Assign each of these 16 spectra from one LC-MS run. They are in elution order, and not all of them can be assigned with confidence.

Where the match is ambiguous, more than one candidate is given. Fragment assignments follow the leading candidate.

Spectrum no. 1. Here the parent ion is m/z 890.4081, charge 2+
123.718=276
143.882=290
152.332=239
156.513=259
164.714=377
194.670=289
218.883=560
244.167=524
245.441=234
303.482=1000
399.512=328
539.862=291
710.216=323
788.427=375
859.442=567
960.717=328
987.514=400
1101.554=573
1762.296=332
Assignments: 244.167: y(2), 788.427: y(8), 859.442: y(9), 987.514: y(11), 1101.554: y(12)
Top hit: SSGETSENGAATETAAAPK selected as M+1
Estimated confidence: 0.90
PTMs: none
Formula: C70H115N21O33
Backbone bonds with an ion: 5 of 18
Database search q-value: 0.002

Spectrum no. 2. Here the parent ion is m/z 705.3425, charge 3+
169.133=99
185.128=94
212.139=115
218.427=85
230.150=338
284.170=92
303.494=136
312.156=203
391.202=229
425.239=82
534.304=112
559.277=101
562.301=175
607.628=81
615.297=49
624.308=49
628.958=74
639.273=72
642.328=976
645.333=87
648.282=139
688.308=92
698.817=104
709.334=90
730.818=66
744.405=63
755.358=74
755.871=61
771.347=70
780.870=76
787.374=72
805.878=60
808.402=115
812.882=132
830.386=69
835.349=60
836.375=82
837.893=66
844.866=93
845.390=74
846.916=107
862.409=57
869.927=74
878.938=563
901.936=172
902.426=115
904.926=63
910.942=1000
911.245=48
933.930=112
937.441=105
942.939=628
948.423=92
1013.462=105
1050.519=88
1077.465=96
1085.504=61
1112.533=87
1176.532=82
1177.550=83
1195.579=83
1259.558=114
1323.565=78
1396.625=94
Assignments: 212.139: b(2)-H2O, 230.150: b(2), 284.170: y(2), 312.156: int(PVD), 425.239: int(PVDL), 628.958: y(15)+++, 698.817: y(11)-CH4SO++, 709.334: int(PVDLHM(ox)), 730.818: y(11)++, 835.349: y(6), 844.866: y(13)++, 933.930: y(15)-H2O++, 942.939: y(15)++, 948.423: y(7), 1077.465: y(8), 1176.532: y(9), 1323.565: y(10), 1396.625: y(11)-CH4SO
Top hit: TKPVDLHM(ox)VELMEM(diox)QHK
Estimated confidence: 0.55
Could also be: TKPVDLHM(ox)VELM(diox)EMQHK (0.30)

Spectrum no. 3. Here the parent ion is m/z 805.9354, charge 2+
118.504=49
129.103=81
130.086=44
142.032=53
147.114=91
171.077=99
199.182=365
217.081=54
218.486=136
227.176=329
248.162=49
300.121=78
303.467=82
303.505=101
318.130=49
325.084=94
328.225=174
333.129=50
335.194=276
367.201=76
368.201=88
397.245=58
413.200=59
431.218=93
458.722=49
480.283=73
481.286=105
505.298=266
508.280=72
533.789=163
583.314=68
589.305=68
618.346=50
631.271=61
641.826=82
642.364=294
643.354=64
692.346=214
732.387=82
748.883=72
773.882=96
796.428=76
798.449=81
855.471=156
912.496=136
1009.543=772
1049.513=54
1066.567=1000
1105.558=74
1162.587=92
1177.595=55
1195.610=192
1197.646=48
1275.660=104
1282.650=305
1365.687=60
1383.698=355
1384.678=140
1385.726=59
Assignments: 129.103: y(1)-H2O, 130.086: y(1)-NH3, 147.114: y(1), 199.182: a(2), 217.081: int(SE), 227.176: b(2), 248.162: y(2), 300.121: int(TSE-H2O), 318.130: int(TSE), 328.225: b(3), 335.194: y(3), 397.245: b(4)-H2O, 431.218: int(LTSE), 505.298: y(5), 533.789: y(12)++, 583.314: b(6)-H2O, 589.305: y(13)-H2O++, 641.826: y(14)++, 642.364: y(6), 692.346: y(15)++, 732.387: b(16)++, 748.883: y(16)++, 796.428: p-H2O++, 798.449: y(8), 855.471: y(9), 912.496: y(10), 1009.543: y(11), 1066.567: y(12), 1105.558: b(12), 1162.587: b(13), 1177.595: y(13)-H2O, 1195.610: y(13), 1275.660: b(14), 1282.650: y(14), 1365.687: y(15)-H2O, 1383.698: y(15)
Top hit: LLTSEGPGGGVHGISTK selected as M+1
Estimated confidence: 0.99
PTMs: none
Formula: C69H116N20O24
Backbone bonds with an ion: 15 of 16
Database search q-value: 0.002

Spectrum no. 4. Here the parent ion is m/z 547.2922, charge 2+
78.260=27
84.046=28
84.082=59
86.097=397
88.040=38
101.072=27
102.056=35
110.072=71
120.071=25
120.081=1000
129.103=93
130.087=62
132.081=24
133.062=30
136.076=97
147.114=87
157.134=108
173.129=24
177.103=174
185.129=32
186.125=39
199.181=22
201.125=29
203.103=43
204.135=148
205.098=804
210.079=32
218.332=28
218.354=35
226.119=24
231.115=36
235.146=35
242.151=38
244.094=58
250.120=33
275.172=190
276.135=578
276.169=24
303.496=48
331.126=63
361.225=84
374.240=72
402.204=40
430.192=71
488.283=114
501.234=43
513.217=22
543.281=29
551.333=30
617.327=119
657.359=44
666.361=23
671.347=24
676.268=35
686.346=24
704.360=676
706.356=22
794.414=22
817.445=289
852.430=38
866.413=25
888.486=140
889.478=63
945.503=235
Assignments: 84.046: E-H2O immonium, 84.082: K-NH3 immonium, 86.097: L/I immonium, 102.056: E immonium, 120.081: F immonium, 129.103: y(1)-H2O, 130.087: y(1)-NH3, 147.114: y(1), 157.134: int(AL-CO), 173.129: int(LS-CO), 177.103: a(2), 185.129: int(AL), 186.125: y(2)-H2O, 201.125: int(LS), 204.135: y(2), 205.098: b(2), 242.151: int(GAL), 244.094: int(EN), 275.172: y(3), 276.135: b(3), 331.126: int(SEN), 374.240: y(4), 430.192: int(SENV), 488.283: y(5), 617.327: y(6), 686.346: y(7)-H2O, 704.360: y(7), 817.445: y(8), 888.486: y(9), 945.503: y(10)
Top hit: FGALSENVAGK selected as M+1
Estimated confidence: 0.99
PTMs: none
Formula: C48H77N13O16
Backbone bonds with an ion: 10 of 10
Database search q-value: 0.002

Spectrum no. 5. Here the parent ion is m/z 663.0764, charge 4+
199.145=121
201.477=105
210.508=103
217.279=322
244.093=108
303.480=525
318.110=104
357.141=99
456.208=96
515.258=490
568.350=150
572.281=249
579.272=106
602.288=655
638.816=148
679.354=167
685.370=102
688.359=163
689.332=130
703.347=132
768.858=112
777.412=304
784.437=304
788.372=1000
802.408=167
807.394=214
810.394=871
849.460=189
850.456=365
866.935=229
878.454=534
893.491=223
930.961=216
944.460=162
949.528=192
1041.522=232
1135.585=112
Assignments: 244.093: int(DQ), 515.258: y(4), 602.288: y(5), 638.816: b(12)++, 679.354: b(13)-H2O++, 688.359: b(13)++, 788.372: y(6), 810.394: b(15)++, 866.935: b(16)++, 930.961: b(17)++
Top hit: VDQRPLAGHSQSVEDLQWSPNER selected as M+1
Estimated confidence: 0.90
PTMs: none
Formula: C112H174N36O39
Backbone bonds with an ion: 7 of 22
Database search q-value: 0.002

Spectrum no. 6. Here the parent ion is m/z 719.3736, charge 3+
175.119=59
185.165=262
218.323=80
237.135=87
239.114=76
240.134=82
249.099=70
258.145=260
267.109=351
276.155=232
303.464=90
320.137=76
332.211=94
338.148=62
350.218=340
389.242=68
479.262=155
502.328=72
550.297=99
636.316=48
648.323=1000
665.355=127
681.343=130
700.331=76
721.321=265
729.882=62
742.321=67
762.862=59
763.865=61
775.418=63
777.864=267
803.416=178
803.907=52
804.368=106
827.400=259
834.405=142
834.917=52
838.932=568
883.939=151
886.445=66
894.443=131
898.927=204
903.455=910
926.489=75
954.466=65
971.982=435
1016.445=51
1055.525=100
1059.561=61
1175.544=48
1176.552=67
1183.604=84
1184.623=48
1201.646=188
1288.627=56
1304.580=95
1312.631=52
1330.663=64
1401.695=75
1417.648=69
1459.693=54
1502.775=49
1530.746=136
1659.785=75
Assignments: 185.165: a(2), 237.135: int(VH), 239.114: int(HE-CO), 240.134: b(4)++, 249.099: int(HE-H2O), 258.145: y(2)-H2O, 267.109: int(HE), 276.155: y(2), 320.137: int(HEA-H2O), 332.211: b(3)-H2O, 338.148: int(HEA), 350.218: b(3), 389.242: y(3), 479.262: b(4), 502.328: y(4), 550.297: b(5), 648.323: y(16)+++, 665.355: y(11)++, 681.343: y(17)+++, 700.331: int(PSRTEE), 729.882: y(12)++, 762.862: b(13)++, 803.416: y(13)++, 827.400: b(14)++, 838.932: y(14)++, 883.939: b(15)++, 894.443: y(15)-H2O++, 903.455: y(15)++, 954.466: b(8), 971.982: y(16)++, 1184.623: y(10)-NH3, 1201.646: y(10)
Top hit: LVHEAFEQPSRTEELLEK selected as M+1
Estimated confidence: 0.99
PTMs: none
Formula: C95H151N25O32
Backbone bonds with an ion: 12 of 17
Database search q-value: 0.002

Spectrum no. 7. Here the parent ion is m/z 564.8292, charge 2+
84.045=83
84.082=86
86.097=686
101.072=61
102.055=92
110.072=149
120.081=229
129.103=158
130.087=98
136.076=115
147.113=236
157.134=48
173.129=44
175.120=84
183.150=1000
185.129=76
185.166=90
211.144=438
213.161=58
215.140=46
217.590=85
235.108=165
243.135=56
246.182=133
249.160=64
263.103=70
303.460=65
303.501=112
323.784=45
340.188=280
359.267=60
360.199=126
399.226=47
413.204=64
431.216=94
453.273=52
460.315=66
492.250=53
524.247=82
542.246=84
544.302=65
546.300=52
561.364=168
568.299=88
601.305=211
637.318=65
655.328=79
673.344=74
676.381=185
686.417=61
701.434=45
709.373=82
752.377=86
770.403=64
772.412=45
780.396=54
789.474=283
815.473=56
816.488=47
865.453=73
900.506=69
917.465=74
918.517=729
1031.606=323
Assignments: 84.045: E-H2O immonium, 84.082: K-NH3 immonium, 86.097: L/I immonium, 102.055: E immonium, 129.103: y(1)-H2O, 130.087: y(1)-NH3, 147.113: y(1), 183.150: a(2), 185.166: int(LV-CO), 211.144: b(2), 213.161: int(LV), 215.140: int(TL), 243.135: int(LE), 246.182: y(2), 340.188: b(3), 359.267: y(3), 431.216: int(IDTT), 453.273: b(4), 460.315: y(4), 561.364: y(5), 568.299: b(5), 676.381: y(6), 752.377: b(7)-H2O, 770.403: b(7), 789.474: y(7), 900.506: y(8)-H2O, 918.517: y(8), 1031.606: y(9)
Top hit: PLEIDTTLVK
Estimated confidence: 0.99
PTMs: none
Formula: C51H89N11O17
Error: +0.1 ppm
Backbone bonds with an ion: 9 of 9
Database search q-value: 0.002

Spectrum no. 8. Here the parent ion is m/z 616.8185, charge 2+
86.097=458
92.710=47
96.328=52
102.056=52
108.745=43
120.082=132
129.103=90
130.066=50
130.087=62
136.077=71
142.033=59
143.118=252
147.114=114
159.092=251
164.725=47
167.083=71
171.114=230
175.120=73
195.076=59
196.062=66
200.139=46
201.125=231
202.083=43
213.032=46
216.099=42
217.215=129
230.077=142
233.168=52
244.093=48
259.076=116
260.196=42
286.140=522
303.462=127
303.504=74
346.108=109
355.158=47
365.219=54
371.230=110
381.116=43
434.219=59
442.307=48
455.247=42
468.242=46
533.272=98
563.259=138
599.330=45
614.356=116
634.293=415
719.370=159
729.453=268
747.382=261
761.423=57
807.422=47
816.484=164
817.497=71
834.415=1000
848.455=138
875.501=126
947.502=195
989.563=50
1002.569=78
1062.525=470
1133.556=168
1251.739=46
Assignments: 86.097: L/I immonium, 102.056: E immonium, 143.118: a(2), 159.092: W immonium, 171.114: b(2), 175.120: y(1), 201.125: int(IS), 286.140: b(3), 434.219: y(3), 468.242: b(5)-H2O, 563.259: y(4), 634.293: y(5), 747.382: y(6), 834.415: y(7), 947.502: y(8), 1062.525: y(9), 1133.556: y(10)
Top hit: VADISLAEW(ox)GR
Estimated confidence: 0.75

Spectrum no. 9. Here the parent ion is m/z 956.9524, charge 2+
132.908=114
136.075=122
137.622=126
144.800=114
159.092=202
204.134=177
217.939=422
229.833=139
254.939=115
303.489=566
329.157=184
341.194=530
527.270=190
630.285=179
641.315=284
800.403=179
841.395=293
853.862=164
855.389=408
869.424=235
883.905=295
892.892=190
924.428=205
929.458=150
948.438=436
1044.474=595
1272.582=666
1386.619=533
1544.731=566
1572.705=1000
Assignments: 159.092: W immonium, 204.134: y(2), 329.157: b(3), 341.194: y(3), 527.270: y(4), 641.315: y(5), 800.403: b(7), 855.389: b(14)++, 869.424: y(7), 883.905: b(15)++, 948.438: p-NH3++, 1044.474: b(9), 1272.582: b(11), 1386.619: b(12), 1572.705: b(13)
Top hit: GRDFPNIEDLDNWHGK
Estimated confidence: 0.99
PTMs: none
Formula: C84H121N25O27
Error: +2.0 ppm
Backbone bonds with an ion: 8 of 15
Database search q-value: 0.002

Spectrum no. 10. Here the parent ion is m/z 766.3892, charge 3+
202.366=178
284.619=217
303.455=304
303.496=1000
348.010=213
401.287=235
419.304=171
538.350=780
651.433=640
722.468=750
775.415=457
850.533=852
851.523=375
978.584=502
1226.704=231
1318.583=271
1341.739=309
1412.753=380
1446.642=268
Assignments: 401.287: y(3), 538.350: y(4), 651.433: y(5), 722.468: y(6), 775.415: y(13)++, 850.533: y(7), 978.584: y(8), 1226.704: y(10), 1318.583: b(12), 1341.739: y(11), 1412.753: y(12), 1446.642: b(13)
Top hit: GGFENELHADTFQQAIHLLR selected as M+1
Estimated confidence: 0.99
PTMs: none
Formula: C102H154N30O31
Backbone bonds with an ion: 10 of 19
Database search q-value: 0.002

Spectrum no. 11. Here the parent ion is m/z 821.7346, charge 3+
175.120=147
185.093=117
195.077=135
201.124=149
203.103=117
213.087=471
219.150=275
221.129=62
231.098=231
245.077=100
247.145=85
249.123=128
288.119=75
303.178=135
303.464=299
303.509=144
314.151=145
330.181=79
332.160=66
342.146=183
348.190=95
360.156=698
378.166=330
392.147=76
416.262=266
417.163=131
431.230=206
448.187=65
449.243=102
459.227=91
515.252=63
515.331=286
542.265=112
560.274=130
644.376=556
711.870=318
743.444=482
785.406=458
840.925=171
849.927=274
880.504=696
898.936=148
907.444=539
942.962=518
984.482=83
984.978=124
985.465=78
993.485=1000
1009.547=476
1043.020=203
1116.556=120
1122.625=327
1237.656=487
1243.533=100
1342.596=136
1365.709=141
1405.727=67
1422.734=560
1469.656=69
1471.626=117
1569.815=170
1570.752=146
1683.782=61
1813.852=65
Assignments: 175.120: y(1), 201.124: int(VT), 203.103: a(2), 213.087: b(2)-H2O, 219.150: int(FV-CO), 221.129: int(TF-CO), 231.098: b(2), 245.077: int(DE), 247.145: int(FV), 249.123: int(TF), 288.119: int(TAD), 303.178: y(2), 330.181: int(TFV-H2O), 348.190: int(TFV), 360.156: b(3)-H2O, 378.166: b(3), 392.147: int(DEF), 416.262: y(3), 417.163: int(TADE), 448.187: int(FGQD), 449.243: int(TFVT), 459.227: b(4)-H2O, 515.331: y(4), 560.274: b(5)-H2O, 644.376: y(5), 711.870: y(12)++, 743.444: y(6), 785.406: y(13)++, 840.925: y(14)-H2O++, 849.927: y(14)++, 880.504: y(7), 898.936: y(15)-NH3++, 907.444: y(15)++, 942.962: y(16)++, 984.482: y(17)-H2O++, 984.978: y(17)-NH3++, 993.485: y(17)++, 1009.547: y(8), 1043.020: y(18)++, 1116.556: y(19)++, 1122.625: y(9), 1237.656: y(10), 1365.709: y(11), 1405.727: y(12)-NH3, 1422.734: y(12), 1569.815: y(13)
Top hit: ETFVTADEFGQDLEHVEVLQR selected as M+1
Estimated confidence: 0.99
PTMs: none
Formula: C108H164N28O38
Backbone bonds with an ion: 19 of 20
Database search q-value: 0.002

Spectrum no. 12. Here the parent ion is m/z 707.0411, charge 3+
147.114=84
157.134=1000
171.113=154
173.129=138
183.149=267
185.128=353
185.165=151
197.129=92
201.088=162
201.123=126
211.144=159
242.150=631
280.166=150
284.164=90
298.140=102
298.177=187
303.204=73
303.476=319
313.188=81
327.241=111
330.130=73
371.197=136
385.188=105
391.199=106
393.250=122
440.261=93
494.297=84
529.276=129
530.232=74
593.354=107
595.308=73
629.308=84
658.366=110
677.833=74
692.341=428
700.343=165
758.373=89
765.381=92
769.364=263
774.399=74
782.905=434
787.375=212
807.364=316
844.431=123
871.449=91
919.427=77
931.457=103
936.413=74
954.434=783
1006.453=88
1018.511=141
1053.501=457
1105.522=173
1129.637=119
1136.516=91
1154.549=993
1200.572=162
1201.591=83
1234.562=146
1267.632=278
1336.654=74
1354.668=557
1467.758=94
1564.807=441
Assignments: 147.114: y(1), 157.134: a(2), 171.113: int(IG), 173.129: int(LS-CO), 183.149: int(PL-CO), 185.128: b(2), 201.088: int(AE), 201.123: int(LS), 211.144: int(PL), 242.150: b(3), 280.166: int(PLS-H2O), 298.140: int(AEP), 298.177: int(PLS), 529.276: y(5), 677.833: y(12)++, 692.341: y(6), 774.399: y(14)-NH3++, 782.905: y(14)++, 807.364: y(7), 936.413: y(8)-H2O, 954.434: y(8), 1053.501: y(9), 1154.549: y(10), 1267.632: y(11), 1336.654: y(12)-H2O, 1354.668: y(12), 1467.758: y(13), 1564.807: y(14)
Top hit: AIGLAEPLSITVFDYGTSHK
Estimated confidence: 0.99
PTMs: none
Formula: C97H151N23O30
Error: +0.8 ppm
Backbone bonds with an ion: 13 of 19
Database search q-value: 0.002
Peptide ends: one end was not made by the enzyme

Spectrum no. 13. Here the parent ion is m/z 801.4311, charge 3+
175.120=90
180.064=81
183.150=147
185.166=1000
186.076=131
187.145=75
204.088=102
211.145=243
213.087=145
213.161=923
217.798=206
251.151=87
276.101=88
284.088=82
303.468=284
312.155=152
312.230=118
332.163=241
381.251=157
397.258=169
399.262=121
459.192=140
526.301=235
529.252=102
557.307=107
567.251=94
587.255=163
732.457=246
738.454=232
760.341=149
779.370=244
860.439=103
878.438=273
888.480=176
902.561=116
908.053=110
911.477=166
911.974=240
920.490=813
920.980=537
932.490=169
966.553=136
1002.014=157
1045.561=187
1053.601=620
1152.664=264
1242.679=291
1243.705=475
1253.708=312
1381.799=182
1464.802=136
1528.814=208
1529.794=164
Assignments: 185.166: a(2), 213.087: int(PD), 213.161: b(2), 251.151: int(HI), 276.101: int(M(ox)Q), 312.155: int(PDV), 312.230: b(3), 381.251: b(4)-H2O, 397.258: y(3), 399.262: b(4), 459.192: int(PDVM(ox)), 526.301: y(4), 587.255: int(PDVM(ox)Q), 738.454: y(6), 888.480: y(16)-CH4SO++, 911.477: y(16)-H2O++, 911.974: y(16)-NH3++, 920.490: y(16)++, 1002.014: y(17)++, 1053.601: y(9), 1152.664: y(10), 1253.708: y(11), 1464.802: y(13)-CH4SO, 1528.814: y(13)
Top hit: VIVSYPDVM(ox)QTVSDLLVEHIK selected as M+1
Estimated confidence: 0.98
PTMs: oxidation on M9
Formula: C108H177N25O34S
Backbone bonds with an ion: 11 of 20
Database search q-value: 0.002

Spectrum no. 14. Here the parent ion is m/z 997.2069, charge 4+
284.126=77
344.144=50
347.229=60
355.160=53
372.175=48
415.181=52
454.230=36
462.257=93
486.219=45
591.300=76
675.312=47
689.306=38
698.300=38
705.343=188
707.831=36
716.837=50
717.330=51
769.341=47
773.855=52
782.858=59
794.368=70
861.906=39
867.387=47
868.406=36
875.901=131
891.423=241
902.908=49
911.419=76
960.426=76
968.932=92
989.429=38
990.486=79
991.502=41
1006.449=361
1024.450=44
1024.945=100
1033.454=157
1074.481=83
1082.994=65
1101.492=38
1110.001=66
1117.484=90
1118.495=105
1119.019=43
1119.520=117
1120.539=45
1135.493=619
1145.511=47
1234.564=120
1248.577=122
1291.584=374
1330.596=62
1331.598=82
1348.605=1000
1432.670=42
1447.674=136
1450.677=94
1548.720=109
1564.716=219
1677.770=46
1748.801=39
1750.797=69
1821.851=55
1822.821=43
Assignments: 344.144: int(DEV), 347.229: y(3), 372.175: b(3), 415.181: int(EAVD), 462.257: y(4), 591.300: y(5), 675.312: b(12)++, 705.343: y(6), 716.837: b(13)-H2O++, 773.855: b(14)-H2O++, 782.858: b(14)++, 794.368: b(7), 867.387: b(15)-NH3++, 875.901: b(15)++, 891.423: b(8), 902.908: b(16)-NH3++, 911.419: b(16)++, 960.426: b(17)-NH3++, 968.932: b(17)++, 989.429: y(8)-NH3, 990.486: b(9), 1006.449: y(8), 1024.450: b(18)-H2O++, 1024.945: b(18)-NH3++, 1033.454: b(18)++, 1074.481: b(19)-NH3++, 1082.994: b(19)++, 1110.001: b(20)-NH3++, 1117.484: y(9)-H2O, 1118.495: y(9)-H2O isotope, 1135.493: y(9), 1145.511: b(21)-NH3++, 1234.564: y(10), 1248.577: b(11), 1291.584: y(11), 1330.596: y(12)-H2O, 1331.598: y(12)-H2O isotope, 1348.605: y(12), 1432.670: b(13)-H2O, 1447.674: y(13), 1450.677: b(13), 1548.720: y(14), 1564.716: b(14), 1677.770: y(15), 1748.801: y(16), 1750.797: b(15)
Top hit: IEEAVDHPVEETTNWADEVAAETVGGVEDWNEDTVK selected as M+2
Estimated confidence: 0.99
PTMs: none
Formula: C171H255N43O67
Backbone bonds with an ion: 26 of 35
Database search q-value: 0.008

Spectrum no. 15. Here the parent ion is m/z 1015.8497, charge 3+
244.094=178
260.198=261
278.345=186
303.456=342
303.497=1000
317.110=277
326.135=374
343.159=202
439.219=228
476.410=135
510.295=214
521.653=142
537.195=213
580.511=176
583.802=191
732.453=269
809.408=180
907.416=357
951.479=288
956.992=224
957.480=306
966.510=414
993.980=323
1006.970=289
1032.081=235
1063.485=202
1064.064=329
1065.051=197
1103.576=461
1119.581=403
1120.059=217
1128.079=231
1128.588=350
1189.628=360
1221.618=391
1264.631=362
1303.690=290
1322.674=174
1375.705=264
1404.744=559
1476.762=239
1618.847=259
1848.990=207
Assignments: 260.198: y(2), 317.110: int(SND), 510.295: y(4), 956.992: y(16)++, 966.510: y(8), 1064.064: y(18)++, 1103.576: y(9), 1119.581: y(19)-NH3++, 1128.079: y(19)++, 1128.588: y(19)++ isotope, 1303.690: y(11), 1404.744: y(12), 1848.990: y(16)-CH4SO
Top hit: SISNDSSVQTLFM(ox)TLTSLHSQQLSYIK selected as M+1
Estimated confidence: 0.90
PTMs: oxidation on M13
Formula: C132H214N34O46S
Backbone bonds with an ion: 9 of 26
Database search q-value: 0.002

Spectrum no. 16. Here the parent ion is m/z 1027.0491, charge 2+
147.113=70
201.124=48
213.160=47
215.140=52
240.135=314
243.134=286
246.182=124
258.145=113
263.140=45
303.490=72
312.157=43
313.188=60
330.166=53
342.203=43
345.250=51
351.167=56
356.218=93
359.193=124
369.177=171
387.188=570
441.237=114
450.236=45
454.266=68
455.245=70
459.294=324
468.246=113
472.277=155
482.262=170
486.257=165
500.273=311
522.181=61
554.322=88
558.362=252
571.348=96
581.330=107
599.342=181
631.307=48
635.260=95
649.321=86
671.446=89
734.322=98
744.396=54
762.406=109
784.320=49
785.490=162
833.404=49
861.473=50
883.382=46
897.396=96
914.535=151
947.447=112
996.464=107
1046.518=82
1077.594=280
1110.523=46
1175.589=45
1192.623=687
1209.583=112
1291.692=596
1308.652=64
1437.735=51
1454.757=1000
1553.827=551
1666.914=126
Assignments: 147.113: y(1), 201.124: int(SL), 213.160: int(IV), 215.140: int(LE-CO), 240.135: b(3)-H2O, 243.134: int(LE), 246.182: y(2), 258.145: b(3), 263.140: int(VY), 312.157: int(SLE-H2O), 313.188: int(VNV), 330.166: int(SLE), 342.203: int(EIV), 345.250: y(3), 356.218: int(LEI), 359.193: a(4), 369.177: b(4)-H2O, 387.188: b(4), 459.294: y(4), 472.277: a(5), 482.262: b(5)-H2O, 500.273: b(5), 522.181: int(DYEN), 558.362: y(5), 571.348: a(6), 581.330: b(6)-H2O, 599.342: b(6), 671.446: y(6), 744.396: b(7)-H2O, 762.406: b(7), 785.490: y(7), 861.473: b(8), 914.535: y(8), 1077.594: y(9), 1175.589: y(10)-NH3, 1192.623: y(10), 1291.692: y(11), 1437.735: y(12)-NH3, 1454.757: y(12), 1553.827: y(13), 1666.914: y(14)
Top hit: GSLEIVYVDYENIVNVVK
Estimated confidence: 0.99
PTMs: none
Formula: C94H149N21O30
Error: +2.8 ppm
Backbone bonds with an ion: 15 of 17
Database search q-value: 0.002

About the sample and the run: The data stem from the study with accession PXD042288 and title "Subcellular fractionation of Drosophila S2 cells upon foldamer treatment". Organism: Drosophila melanogaster. Cells were separated with a subcellular protein fractionation kit with an adapted MNase step, then digested by iST with SP3. Peptides were run on nanoLC C18 with a 50-min gradient and DDA on a Q Exactive HF or Orbitrap Exploris 480. Peptides were generated by digestion with trypsin. Instrument used: Q Exactive HF. Fragmentation used: HCD.